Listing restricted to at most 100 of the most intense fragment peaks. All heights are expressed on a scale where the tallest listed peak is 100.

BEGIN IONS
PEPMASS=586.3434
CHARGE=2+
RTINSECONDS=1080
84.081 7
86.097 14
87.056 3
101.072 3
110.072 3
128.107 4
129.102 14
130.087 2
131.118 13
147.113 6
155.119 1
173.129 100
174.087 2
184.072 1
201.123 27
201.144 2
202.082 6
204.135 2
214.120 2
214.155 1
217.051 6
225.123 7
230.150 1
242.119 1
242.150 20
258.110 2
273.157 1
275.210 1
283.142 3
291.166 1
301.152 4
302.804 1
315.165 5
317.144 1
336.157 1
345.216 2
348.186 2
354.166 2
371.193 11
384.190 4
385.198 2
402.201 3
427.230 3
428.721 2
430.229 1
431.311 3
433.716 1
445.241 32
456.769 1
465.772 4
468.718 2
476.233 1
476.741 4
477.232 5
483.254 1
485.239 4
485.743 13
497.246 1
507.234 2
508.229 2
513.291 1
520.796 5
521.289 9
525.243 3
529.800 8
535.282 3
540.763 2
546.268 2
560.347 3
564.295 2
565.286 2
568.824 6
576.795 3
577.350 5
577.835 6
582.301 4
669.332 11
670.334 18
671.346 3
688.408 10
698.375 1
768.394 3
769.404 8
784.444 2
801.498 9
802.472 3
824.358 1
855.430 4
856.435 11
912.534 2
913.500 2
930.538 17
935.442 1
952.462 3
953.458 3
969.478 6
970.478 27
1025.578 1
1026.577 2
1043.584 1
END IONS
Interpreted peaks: immonium K-NH3 84.081; immonium L/I 86.097; immonium Q 101.072; y1-H2O 129.102; y1-NH3 130.087; y1 147.113; a2 214.155; b2-NH3 225.123; b2 242.150; y2 275.210; b3-NH3 354.166; b3 371.193; y3 431.311; y7-H2O^2+ 456.769; y7^2+ 465.772; b8^2+ 513.291; y8-H2O^2+ 520.796; y8-NH3^2+ 521.289; y8^2+ 529.800; y4 560.347; p-NH3^2+ 577.835; y5 688.408; y6 801.498; y7-H2O 912.534; y7-NH3 913.500; y7 930.538; b8 1025.578
Possible identities:
  LQEIQERKK (99%)
Chemical formula: C50H90N16O16
Calculated monoisotopic mass: 1170.6721 Da
Mass error: +0.2 ppm
Explained intensity: 29%
Bonds covered: 8 of 8
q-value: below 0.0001
Residues the ladder does not order: none
Likely also present: TVNSVSHPGSGK [z=2] - b2 201.123; y2 204.135; y3 291.166; b3 315.165; y4 348.186; b4 402.201; y5 445.241; y6 582.301; y7 669.332; y9 855.430; y10 969.478

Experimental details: The biological source of the sample is Mus musculus. Recorded for this sample: strain: NRAS-mutated mouse melanoma cells; material: cultured melanoma cells; medium: HAM F-12 with 10% fetal bovine serum; extract: anti-ARAF immunoprecipitation, on-bead tryptic digest. Cleavage enzyme: trypsin. Spectra were recorded on Q Exactive HF-X using HCD fragmentation.